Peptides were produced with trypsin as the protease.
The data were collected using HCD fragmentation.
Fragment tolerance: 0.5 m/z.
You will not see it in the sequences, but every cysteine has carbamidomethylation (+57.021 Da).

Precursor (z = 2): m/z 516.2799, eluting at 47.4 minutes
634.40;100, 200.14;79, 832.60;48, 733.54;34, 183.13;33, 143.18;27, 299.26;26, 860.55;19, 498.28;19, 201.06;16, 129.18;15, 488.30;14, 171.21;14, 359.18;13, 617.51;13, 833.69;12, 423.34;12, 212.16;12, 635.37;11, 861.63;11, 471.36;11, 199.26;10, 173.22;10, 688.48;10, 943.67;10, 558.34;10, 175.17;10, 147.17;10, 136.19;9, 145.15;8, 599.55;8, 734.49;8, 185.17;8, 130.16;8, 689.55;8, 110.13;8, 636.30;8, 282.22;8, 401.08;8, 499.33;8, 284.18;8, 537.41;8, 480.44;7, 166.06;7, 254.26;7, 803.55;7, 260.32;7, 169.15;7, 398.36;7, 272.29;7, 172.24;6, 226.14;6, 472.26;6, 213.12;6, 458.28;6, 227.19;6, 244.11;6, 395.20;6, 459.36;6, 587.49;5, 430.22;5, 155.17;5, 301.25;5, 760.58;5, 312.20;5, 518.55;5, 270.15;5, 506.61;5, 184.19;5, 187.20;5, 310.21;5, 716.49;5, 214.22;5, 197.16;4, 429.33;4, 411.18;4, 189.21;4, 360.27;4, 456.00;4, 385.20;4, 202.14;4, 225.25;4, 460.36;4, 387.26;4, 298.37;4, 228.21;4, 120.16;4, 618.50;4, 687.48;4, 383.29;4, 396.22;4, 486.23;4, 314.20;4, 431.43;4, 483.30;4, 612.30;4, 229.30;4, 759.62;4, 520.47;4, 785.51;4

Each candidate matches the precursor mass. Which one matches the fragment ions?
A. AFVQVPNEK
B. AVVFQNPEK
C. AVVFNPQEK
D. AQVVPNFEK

Option D. Matched b and y ions stand at 3 for A, 7 for B, 6 for C and 10 for D.

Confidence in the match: firm
What each peak is: 120.16: F immonium, 129.18: y1-H2O, 147.17: y1, 183.13: b2-NH3, 200.14: b2, 282.22: b3-NH3, 299.26: b3, 398.36: b4, 423.34: y3, 537.41: y4, 634.40: y5, 635.37: y5 isotope, 716.49: y6-NH3, 733.54: y6, 734.49: y6 isotope, 832.60: y7, 833.69: y7 isotope